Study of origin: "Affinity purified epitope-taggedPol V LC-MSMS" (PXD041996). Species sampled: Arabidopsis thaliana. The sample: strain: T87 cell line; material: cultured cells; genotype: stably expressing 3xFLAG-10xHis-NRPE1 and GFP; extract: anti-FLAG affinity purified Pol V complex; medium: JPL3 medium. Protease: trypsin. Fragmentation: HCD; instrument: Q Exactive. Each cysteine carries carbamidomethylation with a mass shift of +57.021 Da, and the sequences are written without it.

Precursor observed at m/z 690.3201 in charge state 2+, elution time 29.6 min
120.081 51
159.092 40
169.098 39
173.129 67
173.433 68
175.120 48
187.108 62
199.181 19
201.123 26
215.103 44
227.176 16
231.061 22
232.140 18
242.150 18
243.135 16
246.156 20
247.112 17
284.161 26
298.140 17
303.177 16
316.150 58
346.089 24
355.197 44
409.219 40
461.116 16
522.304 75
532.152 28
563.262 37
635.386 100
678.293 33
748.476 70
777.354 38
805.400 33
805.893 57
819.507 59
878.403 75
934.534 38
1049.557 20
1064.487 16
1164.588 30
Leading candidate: SLDWTVDMAEGR
Confidence: near certain, 99%
Molecular formula: C58H90N16O21S; Theoretical neutral mass: 1378.6187 Da; Matched intensity: 31%; Bonds covered: 8 of 11; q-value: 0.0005; Residues the ladder does not order: S1-L2, M8-E10
Fragment assignments: [(159.092, "immonium W"), (173.129, "a2"), (175.120, "y1"), (201.123, "b2"), (232.140, "y2"), (298.140, "b3-H2O"), (316.150, "b3"), (563.262, "y5"), (678.293, "y6"), (777.354, "y7"), (878.403, "y8"), (1064.487, "y9")]